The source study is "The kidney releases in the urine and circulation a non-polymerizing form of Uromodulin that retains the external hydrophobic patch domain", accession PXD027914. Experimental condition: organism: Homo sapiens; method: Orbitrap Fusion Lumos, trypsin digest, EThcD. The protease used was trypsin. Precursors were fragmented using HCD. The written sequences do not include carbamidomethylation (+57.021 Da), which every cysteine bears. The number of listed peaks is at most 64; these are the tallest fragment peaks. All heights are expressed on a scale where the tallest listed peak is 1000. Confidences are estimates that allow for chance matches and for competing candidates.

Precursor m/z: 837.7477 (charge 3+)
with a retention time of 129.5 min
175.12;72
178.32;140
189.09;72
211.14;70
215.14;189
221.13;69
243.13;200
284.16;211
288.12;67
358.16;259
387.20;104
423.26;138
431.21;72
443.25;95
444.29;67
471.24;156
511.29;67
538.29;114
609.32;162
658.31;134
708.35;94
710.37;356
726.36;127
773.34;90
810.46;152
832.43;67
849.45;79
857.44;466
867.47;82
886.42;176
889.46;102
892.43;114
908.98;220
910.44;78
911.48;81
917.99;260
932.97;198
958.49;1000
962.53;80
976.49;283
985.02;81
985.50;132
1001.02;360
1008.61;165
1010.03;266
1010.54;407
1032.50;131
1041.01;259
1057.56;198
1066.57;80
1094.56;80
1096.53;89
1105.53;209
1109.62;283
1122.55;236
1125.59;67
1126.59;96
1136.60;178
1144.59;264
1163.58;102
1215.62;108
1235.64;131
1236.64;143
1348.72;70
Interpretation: STLEESSNSDLLLHVIDAAEPDR (0.99)
Mods: none | Calculated monoisotopic mass: 2510.2136 Da | Mass error: +3.0 ppm | Matched intensity: 28% | Cleavages seen: 16 of 22 | Stretches of unproven order: S1-T2, S9-L11, A18-E20, P21-D22
Fragment assignments:
| m/z | ion |
|---|---|
| 175.12 | y1 |
| 387.20 | y3 |
| 658.31 | y6 |
| 773.34 | y7 |
| 886.42 | y8 |
| 985.50 | y9 |
| 1122.55 | y10 |
| 1235.64 | y11 |
| 1348.72 | y12 |
| 832.43 | y15^2 |
| 889.46 | y16^2 |
| 932.97 | y17^2 |
| 976.49 | y18^2 |
| 1041.01 | y19^2 |
| 1105.53 | y20^2 |
| 189.09 | b2 |
| 431.21 | b4 |
| 1032.50 | y19-NH3^2 |
| 1096.53 | y20-H2O^2 |
| 284.16 | b3-H2O |
| 1236.64 | y11 iso1 |